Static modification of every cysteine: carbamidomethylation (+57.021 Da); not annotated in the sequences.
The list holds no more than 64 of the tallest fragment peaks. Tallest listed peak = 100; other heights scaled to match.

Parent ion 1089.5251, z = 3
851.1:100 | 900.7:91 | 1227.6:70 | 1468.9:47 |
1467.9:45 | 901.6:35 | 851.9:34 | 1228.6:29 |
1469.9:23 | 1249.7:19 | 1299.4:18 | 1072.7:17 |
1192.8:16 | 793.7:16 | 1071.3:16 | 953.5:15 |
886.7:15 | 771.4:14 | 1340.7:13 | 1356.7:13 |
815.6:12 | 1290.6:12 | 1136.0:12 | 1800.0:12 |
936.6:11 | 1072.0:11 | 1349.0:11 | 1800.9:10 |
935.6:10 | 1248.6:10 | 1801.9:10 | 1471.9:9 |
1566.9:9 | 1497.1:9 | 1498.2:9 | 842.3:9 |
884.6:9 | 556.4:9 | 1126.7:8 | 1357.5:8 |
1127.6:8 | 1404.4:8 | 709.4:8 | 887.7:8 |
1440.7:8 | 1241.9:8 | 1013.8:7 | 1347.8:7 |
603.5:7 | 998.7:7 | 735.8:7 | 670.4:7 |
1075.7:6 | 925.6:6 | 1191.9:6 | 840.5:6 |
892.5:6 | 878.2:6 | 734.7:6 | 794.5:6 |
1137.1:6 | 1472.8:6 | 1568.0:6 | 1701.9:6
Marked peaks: y5 (556.4), y6 +N (670.4), y7 +T (771.4), y8 +L (884.6), y10 +EL (1126.7), y11 +D (1241.9), y13 +PE (1467.9), y13 2+ (734.7), y14 +V (1566.9), y25 2+ (1468.9), b6 (709.4), b13 2+ (793.7), b14 2+ +D (851.1), b15 +V (1800.0), b15 2+ (900.7), b17 2+ +PE (1013.8), b18 2+ +D (1071.3), b21 2+ +ELL (1248.6), b22 2+ +T (1299.4), b26 2+ (1497.1), b8-NH3 (892.5), y14 isotope (1568.0), b15 isotope (1800.9)
First choice: AMQIQHEAREEFDDVPEDELLTNPALQK
Posterior probability: 99%
Other contenders: nothing close
Modified residues: none; Formula: C140H220N38O50S; Monoisotopic mass: 3265.5561 Da; Precursor error: -0.8 ppm; Matched intensity: 47%; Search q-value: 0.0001; From protein: Flagellar attachment zone protein 1 conserved domain-containing protein (TB927.1.4310, Q4GYE7); Position in protein: 1583-1610; Species: Trypanosoma brucei; Precursor neutral mass: 3265.553 Da; Residues whose order the peaks leave open: A1-Q3, I4-H6, E7-D13, P16-E17, E19-L20, P24-L26, Q27-K28

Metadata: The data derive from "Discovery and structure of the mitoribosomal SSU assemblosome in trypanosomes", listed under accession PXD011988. The sample comes from Trypanosoma brucei brucei TREU927. Sample details: strain: TREU927; material: affinity-purified mitoribosomal small subunit assembly intermediate. Digestion: trypsin. The instrument used was LTQ Orbitrap Elite. Fragment masses are of low resolution, good to about 0.5 m/z.